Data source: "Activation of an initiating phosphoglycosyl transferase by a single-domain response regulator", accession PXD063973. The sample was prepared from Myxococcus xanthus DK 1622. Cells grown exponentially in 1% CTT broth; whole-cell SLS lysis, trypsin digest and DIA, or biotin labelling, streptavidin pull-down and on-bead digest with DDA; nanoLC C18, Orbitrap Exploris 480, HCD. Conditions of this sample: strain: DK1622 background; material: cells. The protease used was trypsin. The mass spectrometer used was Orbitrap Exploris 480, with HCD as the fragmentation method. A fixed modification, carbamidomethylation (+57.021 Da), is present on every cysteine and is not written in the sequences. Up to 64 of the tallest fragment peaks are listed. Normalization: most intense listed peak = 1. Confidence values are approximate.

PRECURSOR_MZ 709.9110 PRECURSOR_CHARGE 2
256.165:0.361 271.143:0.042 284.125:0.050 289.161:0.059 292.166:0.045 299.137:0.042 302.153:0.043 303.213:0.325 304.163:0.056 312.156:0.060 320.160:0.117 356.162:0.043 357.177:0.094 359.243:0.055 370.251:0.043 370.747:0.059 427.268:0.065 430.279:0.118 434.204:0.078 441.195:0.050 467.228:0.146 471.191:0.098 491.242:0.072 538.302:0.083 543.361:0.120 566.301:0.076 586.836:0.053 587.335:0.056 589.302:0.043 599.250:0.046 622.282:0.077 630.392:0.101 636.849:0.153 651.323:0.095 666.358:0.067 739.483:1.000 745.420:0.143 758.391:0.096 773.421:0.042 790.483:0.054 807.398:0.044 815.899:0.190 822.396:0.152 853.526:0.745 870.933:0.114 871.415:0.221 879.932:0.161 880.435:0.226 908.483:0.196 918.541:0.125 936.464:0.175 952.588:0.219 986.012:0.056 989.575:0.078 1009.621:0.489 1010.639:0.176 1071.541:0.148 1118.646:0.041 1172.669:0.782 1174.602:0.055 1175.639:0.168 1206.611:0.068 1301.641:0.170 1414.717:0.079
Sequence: FVYGVNPVLAALR
Conf.: confident
PTMs: none
Calculated mass: 1417.8082 Da
Explained intensity: 46%
Backbone bonds with an ion: 8 of 12
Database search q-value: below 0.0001
Taxon: Myxococcus xanthus
Precursor neutral mass: 1417.807 Da
Annotated peaks:
256.165:0.361 [unassigned] 271.143:0.042 [int GVN] 284.125:0.050 [unassigned] 289.161:0.059 [unassigned] 292.166:0.045 [unassigned] 299.137:0.042 [unassigned] 302.153:0.043 [unassigned] 303.213:0.325 [unassigned] 304.163:0.056 [unassigned] 312.156:0.060 [unassigned] 320.160:0.117 [int VYG] 356.162:0.043 [unassigned] 357.177:0.094 [unassigned] 359.243:0.055 [y3] 370.251:0.043 [y7++] 370.747:0.059 [unassigned] 427.268:0.065 [y8++] 430.279:0.118 [y4] 434.204:0.078 [int YGVN] 441.195:0.050 [unassigned] 467.228:0.146 [b4] 471.191:0.098 [unassigned] 491.242:0.072 [unassigned] 538.302:0.083 [a5] 543.361:0.120 [y5] 566.301:0.076 [b5] 586.836:0.053 [y11++] 587.335:0.056 [y11++ iso1] 589.302:0.043 [unassigned] 599.250:0.046 [unassigned] 622.282:0.077 [unassigned] 630.392:0.101 [unassigned] 636.849:0.153 [unassigned] 651.323:0.095 [unassigned] 666.358:0.067 [unassigned] 739.483:1.000 [y7] 745.420:0.143 [unassigned] 758.391:0.096 [unassigned] 773.421:0.042 [unassigned] 790.483:0.054 [unassigned] 807.398:0.044 [unassigned] 815.899:0.190 [unassigned] 822.396:0.152 [unassigned] 853.526:0.745 [y8] 870.933:0.114 [unassigned] 871.415:0.221 [unassigned] 879.932:0.161 [unassigned] 880.435:0.226 [unassigned] 908.483:0.196 [unassigned] 918.541:0.125 [unassigned] 936.464:0.175 [unassigned] 952.588:0.219 [y9] 986.012:0.056 [unassigned] 989.575:0.078 [unassigned] 1009.621:0.489 [y10] 1010.639:0.176 [unassigned] 1071.541:0.148 [unassigned] 1118.646:0.041 [unassigned] 1172.669:0.782 [y11] 1174.602:0.055 [unassigned] 1175.639:0.168 [unassigned] 1206.611:0.068 [unassigned] 1301.641:0.170 [unassigned] 1414.717:0.079 [unassigned]
Further peaks fit a co-eluting peptide: GVVLQDTLETYYDLVDKR [z=3] - b3 (256.165); y2 (303.213); y5 (630.392); y6 (745.420); y7 (908.483); y8 (1071.541); y10 (1301.641); y11 (1414.717)